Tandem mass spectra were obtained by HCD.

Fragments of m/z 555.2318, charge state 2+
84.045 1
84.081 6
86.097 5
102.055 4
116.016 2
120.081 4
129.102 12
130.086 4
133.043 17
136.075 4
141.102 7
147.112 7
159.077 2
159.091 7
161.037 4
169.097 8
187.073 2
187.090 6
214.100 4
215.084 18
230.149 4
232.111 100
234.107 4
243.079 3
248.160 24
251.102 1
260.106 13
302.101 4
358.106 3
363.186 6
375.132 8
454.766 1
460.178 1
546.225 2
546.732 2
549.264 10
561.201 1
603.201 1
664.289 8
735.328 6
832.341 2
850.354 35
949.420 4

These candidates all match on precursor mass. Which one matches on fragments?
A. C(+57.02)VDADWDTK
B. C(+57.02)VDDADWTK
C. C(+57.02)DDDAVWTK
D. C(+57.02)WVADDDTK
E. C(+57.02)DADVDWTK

A: C(+57.02)VDADWDTK. Matched b and y ions stand at 11 for A, 9 for B, 3 for C, 5 for D and 5 for E.

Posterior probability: 0.99
Peak labels: a2 = 232.111; y7 = 850.354; y2 = 248.160; a1 = 133.043; b2 = 260.106; y1-18 = 129.102; y4 = 549.264; b3 = 375.132; y5 = 664.289; y1 = 147.112; imm W = 159.091; y3 = 363.186; imm K-17 = 84.081; y6 = 735.328; y2-18 = 230.149; y1-17 = 130.086; y8 = 949.420; prec-18(2+) = 546.225; y7-18 = 832.341; b5 = 561.201